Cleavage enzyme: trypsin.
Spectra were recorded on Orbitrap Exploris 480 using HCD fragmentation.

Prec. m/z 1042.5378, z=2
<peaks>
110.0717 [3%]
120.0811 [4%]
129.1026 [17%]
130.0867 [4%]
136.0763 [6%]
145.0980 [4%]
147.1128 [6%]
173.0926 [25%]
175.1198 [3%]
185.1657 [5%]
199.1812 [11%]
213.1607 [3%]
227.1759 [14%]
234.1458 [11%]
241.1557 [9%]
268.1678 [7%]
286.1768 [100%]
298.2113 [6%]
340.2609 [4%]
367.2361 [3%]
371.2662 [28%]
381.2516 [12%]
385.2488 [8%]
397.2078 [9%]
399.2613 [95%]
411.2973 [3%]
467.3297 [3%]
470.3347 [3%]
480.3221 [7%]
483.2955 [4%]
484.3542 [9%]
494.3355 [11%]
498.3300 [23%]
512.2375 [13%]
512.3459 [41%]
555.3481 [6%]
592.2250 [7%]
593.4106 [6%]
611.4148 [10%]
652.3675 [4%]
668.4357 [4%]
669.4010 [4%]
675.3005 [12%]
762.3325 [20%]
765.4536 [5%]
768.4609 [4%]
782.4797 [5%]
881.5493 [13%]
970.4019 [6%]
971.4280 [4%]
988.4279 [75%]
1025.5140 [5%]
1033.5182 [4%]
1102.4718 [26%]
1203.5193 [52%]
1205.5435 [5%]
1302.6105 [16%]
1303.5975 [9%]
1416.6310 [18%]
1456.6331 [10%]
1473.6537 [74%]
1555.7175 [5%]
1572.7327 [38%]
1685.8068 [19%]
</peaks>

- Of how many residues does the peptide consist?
  Length: 19 residues.

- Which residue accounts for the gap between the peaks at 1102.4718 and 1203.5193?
  For a gap of 101.0475, the match is threonine (T), with residue mass 101.0477.

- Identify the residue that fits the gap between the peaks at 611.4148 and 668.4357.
  A residue mass of 57.0215, that of glycine (G), matches the observed gap of 57.0209.

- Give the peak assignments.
  147.11	y1 +K
234.15	y2 +S
397.21	y3 +Y
512.24	y4 +D
675.30	y5 +Y
762.33	y6 +S
988.43	y8 +PE
1102.47	y9 +N
1203.52	y10 +T
1416.63	y12 +NV
1473.65	y13 +G
1572.73	y14 +V
1685.81	y15 +I
173.09	b2 +TA
286.18	b3 +L
399.26	b4 +I
512.35	b5 +I
611.41	b6 +V
668.44	b7 +G
782.48	b8 +N
881.55	b9 +V
129.10	y1-H2O
130.09	y1-NH3
1456.63	y13-NH3
268.17	b3-H2O
381.25	b4-H2O
494.34	b5-H2O
765.45	b8-NH3
145.10	a2
371.27	a4
484.35	a5
185.17	internal-IV-CO
199.18	internal-LI-CO
213.16	internal-IV
227.18	internal-LI
298.21	internal-ALI
340.26	internal-LII
411.30	internal-ALII
592.23	internal-PESYD
136.08	Imm-Y

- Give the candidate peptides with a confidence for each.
  TALIIVGNVTNPESYDYSK 99%